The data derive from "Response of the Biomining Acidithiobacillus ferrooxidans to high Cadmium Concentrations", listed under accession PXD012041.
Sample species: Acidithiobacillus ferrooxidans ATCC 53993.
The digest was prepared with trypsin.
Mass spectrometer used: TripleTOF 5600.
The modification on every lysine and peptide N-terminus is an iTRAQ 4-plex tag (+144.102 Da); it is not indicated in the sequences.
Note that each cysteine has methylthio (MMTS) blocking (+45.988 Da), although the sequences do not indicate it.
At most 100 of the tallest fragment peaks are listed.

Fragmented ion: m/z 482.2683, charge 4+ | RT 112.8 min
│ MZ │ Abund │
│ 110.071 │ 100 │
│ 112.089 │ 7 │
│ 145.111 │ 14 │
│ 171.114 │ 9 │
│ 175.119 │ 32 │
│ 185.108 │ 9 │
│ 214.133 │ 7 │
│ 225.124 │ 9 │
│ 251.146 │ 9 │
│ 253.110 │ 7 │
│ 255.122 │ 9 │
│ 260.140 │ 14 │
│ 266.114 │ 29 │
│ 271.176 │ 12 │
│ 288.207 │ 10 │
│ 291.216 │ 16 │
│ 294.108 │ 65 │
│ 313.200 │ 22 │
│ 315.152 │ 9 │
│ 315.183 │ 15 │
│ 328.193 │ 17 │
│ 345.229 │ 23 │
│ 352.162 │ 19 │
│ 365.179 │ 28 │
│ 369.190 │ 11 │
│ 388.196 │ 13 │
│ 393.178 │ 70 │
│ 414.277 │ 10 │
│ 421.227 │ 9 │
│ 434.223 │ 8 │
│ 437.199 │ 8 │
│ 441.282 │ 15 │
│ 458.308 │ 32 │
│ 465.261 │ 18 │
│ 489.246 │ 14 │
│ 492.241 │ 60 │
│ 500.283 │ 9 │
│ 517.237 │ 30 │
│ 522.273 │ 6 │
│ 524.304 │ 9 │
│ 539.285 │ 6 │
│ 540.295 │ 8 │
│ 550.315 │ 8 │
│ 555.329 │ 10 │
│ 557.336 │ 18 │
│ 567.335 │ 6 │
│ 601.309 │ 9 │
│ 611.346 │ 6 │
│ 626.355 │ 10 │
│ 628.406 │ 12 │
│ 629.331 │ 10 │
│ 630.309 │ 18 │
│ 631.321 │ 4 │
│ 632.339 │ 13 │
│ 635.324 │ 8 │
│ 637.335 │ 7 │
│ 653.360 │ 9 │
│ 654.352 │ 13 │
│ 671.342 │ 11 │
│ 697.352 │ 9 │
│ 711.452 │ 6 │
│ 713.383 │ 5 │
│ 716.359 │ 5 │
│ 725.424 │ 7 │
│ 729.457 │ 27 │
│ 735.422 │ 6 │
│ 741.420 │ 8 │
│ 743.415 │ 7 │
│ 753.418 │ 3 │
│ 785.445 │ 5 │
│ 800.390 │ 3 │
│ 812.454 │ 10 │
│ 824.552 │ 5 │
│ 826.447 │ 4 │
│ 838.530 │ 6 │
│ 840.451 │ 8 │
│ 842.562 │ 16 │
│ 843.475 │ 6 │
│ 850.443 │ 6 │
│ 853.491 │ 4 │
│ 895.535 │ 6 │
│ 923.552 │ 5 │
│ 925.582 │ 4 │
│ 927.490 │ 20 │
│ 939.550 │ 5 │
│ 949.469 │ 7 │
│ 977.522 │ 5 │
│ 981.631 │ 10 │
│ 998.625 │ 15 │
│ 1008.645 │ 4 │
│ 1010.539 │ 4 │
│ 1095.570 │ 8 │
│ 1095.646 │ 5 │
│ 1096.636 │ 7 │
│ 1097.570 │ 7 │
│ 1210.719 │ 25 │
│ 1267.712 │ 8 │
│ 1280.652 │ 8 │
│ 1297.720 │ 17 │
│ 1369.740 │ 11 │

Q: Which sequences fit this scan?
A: CVVHSPDRLTAVLGLR
How sure: 99%

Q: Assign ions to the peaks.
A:
110.071  imm. H
145.111  whole tag
171.114  internal AV
175.119  y1
266.114  a1
271.176  y2-17
288.207  y2
294.108  b1
315.152  b4^2
328.193  y3-17
345.229  y3
365.179  a2
369.190  internal PDR
393.178  b2
441.282  y4-17
458.308  y4
492.241  b3
557.336  y10^2
628.406  y6
654.352  internal PDRLTA
711.452  y7-18
729.457  y7
842.562  y8
981.631  y9-17
1095.646  y10-18
1096.636  y10-17
1210.719  y11
1280.652  b10-18

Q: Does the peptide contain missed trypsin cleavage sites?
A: The chain stayed uncut after R8, which makes 1.